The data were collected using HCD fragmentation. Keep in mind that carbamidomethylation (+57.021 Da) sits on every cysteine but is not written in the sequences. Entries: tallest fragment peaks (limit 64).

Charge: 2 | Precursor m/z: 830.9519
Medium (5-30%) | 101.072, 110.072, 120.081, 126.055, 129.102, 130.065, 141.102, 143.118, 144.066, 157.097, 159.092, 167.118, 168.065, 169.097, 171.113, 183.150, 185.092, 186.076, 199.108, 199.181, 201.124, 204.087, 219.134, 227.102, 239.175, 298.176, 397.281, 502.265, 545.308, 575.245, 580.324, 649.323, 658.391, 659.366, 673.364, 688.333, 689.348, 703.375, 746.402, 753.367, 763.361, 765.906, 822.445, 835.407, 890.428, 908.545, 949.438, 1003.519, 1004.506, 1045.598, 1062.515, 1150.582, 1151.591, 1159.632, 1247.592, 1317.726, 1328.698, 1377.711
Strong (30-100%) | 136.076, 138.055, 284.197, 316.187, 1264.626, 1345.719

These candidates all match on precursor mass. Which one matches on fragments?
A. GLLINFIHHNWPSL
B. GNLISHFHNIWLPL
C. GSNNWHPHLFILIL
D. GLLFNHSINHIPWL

Answer: A (GLLINFIHHNWPSL). Counting the matched b and y ions gives 20 for A, 0 for B, 0 for C and 5 for D.

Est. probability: 0.99
Ion assignments:
219.134 y_2+ +SL
316.187 y_3+ +P
502.265 y_4+ +W
753.367 y_6+ +HN
890.428 y_7+ +H
1003.519 y_8+ +I
1150.582 y_9+ +F
1264.626 y_10+ +N
1377.711 y_11+ +I
689.348 y_11++
171.113 b_2+ +GL
284.197 b_3+ +L
397.281 b_4+ +I
658.391 b_6+ +NF
908.545 b_8+ +IH
1045.598 b_9+ +H
1159.632 b_10+ +N
580.324 b_10++
1345.719 b_11+ +W
673.364 b_11++
201.124 y_2-H2O+
298.176 y_3-H2O+
1247.592 y_10-NH3+
1328.698 b_11-NH3+
143.118 a_2+
1317.726 a_11+
822.445 p-NH3++
157.097 internal PS-CO
185.092 internal PS
575.245 internal HHNW
110.072 Imm-H
120.081 Imm-F
159.092 Imm-W
1151.591 y_9+ iso1